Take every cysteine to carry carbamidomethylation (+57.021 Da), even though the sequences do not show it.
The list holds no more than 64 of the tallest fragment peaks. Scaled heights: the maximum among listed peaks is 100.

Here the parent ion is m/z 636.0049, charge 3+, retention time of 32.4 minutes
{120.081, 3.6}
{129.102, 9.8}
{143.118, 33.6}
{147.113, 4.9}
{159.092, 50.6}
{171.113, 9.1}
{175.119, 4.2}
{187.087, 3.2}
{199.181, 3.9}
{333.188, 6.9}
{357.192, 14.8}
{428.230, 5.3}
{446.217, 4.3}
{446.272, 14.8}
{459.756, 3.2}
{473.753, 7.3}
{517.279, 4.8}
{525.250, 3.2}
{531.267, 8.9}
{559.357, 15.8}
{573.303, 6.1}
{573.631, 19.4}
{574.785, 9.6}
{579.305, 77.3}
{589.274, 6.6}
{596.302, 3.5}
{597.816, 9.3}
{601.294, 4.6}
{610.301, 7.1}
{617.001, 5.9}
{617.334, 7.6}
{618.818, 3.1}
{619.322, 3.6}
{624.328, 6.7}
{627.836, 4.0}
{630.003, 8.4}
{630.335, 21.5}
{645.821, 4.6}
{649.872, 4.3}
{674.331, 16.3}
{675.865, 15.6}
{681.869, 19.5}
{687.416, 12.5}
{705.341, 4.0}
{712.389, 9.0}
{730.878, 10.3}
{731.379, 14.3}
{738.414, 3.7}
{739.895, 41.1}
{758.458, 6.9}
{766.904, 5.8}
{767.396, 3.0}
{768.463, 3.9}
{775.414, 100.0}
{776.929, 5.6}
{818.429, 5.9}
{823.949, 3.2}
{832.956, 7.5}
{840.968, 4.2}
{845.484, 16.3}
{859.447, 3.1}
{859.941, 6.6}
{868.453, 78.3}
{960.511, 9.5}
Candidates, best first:
* GLWAQRPHDSAQLLTGR (prob. 0.99)
Chemical formula: C83H132N28O24
Precursor error: -2.1 ppm
Observed mass: 1904.993 Da
Order not shown by the fragments: P7-H8, T15-G16
Fragment annotation: {"143.118": "a2", "159.092": "W immonium", "171.113": "b2", "175.119": "y1", "333.188": "y3", "357.192": "b3", "428.230": "b4", "446.272": "y4", "473.753": "b8(2+)", "517.279": "y14(3+)", "531.267": "b9(2+)", "559.357": "y5", "574.785": "b10(2+)", "579.305": "y15(3+)", "597.816": "y11(2+)", "601.294": "b11-H2O(2+)", "610.301": "b11(2+)", "617.001": "y16(3+)", "617.334": "y16(3+) M+1", "630.003": "precursor-H2O(3+)", "630.335": "precursor-NH3(3+)", "674.331": "b12(2+)", "675.865": "y12(2+)", "687.416": "y6", "712.389": "b6", "730.878": "b13(2+)", "731.379": "y13-NH3(2+)", "739.895": "y13(2+)", "758.458": "y7", "766.904": "y14-NH3(2+)", "775.414": "y14(2+)", "845.484": "y8", "859.447": "y15-H2O(2+)", "859.941": "y15-NH3(2+)", "868.453": "y15(2+)", "960.511": "y9"}

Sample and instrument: The experiment used HCD for fragmentation. The peptides are synthetic standards.